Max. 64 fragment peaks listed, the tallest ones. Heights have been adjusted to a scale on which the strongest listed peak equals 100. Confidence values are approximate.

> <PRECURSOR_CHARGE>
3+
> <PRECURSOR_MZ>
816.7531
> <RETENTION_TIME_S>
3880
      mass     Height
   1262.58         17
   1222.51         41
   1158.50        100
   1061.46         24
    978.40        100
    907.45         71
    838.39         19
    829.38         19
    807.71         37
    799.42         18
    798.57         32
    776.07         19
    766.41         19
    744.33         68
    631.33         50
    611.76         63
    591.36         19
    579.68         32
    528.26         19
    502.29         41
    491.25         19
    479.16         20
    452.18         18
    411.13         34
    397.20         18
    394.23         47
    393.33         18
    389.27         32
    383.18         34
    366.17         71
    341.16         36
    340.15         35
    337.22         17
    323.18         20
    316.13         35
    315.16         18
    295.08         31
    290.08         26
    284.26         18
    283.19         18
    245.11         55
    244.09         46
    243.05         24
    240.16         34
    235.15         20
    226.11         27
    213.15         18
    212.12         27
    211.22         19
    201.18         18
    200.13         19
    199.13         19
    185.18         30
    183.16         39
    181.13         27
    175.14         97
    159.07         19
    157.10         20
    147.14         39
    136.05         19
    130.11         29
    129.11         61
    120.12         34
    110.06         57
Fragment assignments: 129.11 (y1-H2O) | 110.06 (imm(H)) | 244.09 (y2) | 147.14 (y1) | 341.16 (b3) | 120.12 (imm(F)) | 240.16 (b2) | 798.57 (y7) | 389.27 (y10+++) | 212.12 (a2) | 226.11 (y2-H2O) | 323.18 (b3-H2O) | 159.07 (imm(W)) | 315.16 (y3) | 799.42 (y7 13C) | 1262.58 (y11)
Sequences that fit:
1) (pyro)-QQTPLWLAQHPHVMAFHQAPK | probable, 90%
Mods: cyclisation to pyroglutamate on the N-terminus; Bond coverage: 8 of 20

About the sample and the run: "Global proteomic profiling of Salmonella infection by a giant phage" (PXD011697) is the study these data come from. In terms of species, the sample is from Salmonella phage SPN3US. The sample: material: cells; medium: M9CA medium with glucose. Protease for the digest: trypsin. Spectra from Orbitrap Fusion Lumos. Fragments were measured at unit resolution, so match them within 0.5 m/z.